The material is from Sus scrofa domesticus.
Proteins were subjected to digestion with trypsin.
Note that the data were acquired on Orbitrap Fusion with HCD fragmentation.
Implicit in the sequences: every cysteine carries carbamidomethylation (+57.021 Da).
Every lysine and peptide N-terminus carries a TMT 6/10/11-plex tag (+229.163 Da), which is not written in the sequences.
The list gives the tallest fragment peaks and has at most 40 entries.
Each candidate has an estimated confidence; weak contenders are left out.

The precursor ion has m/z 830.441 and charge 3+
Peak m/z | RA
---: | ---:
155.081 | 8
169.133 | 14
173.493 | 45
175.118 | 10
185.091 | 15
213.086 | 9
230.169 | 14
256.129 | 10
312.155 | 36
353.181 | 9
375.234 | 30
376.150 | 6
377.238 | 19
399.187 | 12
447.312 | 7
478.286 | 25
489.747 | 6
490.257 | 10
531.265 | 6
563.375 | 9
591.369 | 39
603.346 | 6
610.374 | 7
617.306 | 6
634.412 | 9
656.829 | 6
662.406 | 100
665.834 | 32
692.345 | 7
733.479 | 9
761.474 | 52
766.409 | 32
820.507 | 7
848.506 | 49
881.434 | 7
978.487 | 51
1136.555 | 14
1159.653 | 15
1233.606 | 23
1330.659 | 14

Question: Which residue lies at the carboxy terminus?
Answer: That is arginine (R).

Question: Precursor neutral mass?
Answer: The neutral mass is 2488.301 Da, from (m/z − 1.00728) × 3.

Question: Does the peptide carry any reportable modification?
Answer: Negative.

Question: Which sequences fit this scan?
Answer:
* FTLAVSPVDPPGTPDYIDVTR: confident

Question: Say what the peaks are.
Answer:
175.12 → y1+
375.23 → y3+
490.26 → y4+
603.35 → y5+
766.41 → y6+
881.43 → y7+
978.49 → y8+
489.75 → y8++
1136.56 → y10+
1233.61 → y11+
617.31 → y11++
1330.66 → y12+
665.83 → y12++
377.24 → b1+
478.29 → b2+
591.37 → b3+
662.41 → b4+
761.47 → b5+
848.51 → b6+
1159.65 → b9+
531.27 → y9-H2O++
656.83 → y12-H2O++
563.38 → a3+
634.41 → a4+
733.48 → a5+
820.51 → a6+
155.08 → PG internal
185.09 → SP internal
213.09 → DP internal
256.13 → PGT internal
312.16 → PVD internal
353.18 → PPGT internal
376.15 → PDY internal
399.19 → SPVD internal
230.17 → whole tag

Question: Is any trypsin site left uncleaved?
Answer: Zero missed sites.